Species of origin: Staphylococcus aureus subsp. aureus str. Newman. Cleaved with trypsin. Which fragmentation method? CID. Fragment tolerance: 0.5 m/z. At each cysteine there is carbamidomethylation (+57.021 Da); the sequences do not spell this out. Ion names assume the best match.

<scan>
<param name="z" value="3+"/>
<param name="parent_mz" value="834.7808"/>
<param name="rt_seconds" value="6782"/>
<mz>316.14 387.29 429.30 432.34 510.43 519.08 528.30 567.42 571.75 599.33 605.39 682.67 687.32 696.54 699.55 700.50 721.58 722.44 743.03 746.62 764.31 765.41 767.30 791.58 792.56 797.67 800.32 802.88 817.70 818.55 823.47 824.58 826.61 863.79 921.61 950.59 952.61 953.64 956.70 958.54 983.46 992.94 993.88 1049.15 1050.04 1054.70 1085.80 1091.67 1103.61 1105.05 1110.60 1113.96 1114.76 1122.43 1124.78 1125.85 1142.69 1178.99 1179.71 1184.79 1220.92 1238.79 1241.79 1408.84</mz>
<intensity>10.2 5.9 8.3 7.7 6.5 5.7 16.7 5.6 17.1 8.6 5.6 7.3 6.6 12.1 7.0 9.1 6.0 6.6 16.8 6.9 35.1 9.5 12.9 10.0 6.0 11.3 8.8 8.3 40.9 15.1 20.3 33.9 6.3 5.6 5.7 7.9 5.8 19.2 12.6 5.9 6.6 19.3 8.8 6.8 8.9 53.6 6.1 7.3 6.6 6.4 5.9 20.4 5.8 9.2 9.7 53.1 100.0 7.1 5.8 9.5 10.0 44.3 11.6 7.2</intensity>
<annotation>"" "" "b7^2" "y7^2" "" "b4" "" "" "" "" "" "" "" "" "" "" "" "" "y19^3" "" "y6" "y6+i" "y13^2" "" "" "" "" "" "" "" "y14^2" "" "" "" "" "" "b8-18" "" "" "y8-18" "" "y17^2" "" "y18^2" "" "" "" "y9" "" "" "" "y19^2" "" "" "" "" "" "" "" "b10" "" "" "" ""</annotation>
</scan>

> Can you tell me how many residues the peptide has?
Its length is 21 residues.

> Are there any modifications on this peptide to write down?
No modification to report.

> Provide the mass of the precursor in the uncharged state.
Evaluating 3 × (m/z − 1.00728) gives 2501.321 Da.

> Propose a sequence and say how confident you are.
LYELSNHLLTINDIVPNKYDK
Estimated confidence: 99%

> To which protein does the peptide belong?
DNA repair protein RecN (recN, A0A0H3KCW4), residues 247 to 267.

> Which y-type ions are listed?
y6, y7, y9, y13, y14, y17, y18 and y19.

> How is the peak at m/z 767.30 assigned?
The signal at m/z 767.30 is annotated y13^2: the last 13 residues (LTINDIVPNKYDK), charge 2+.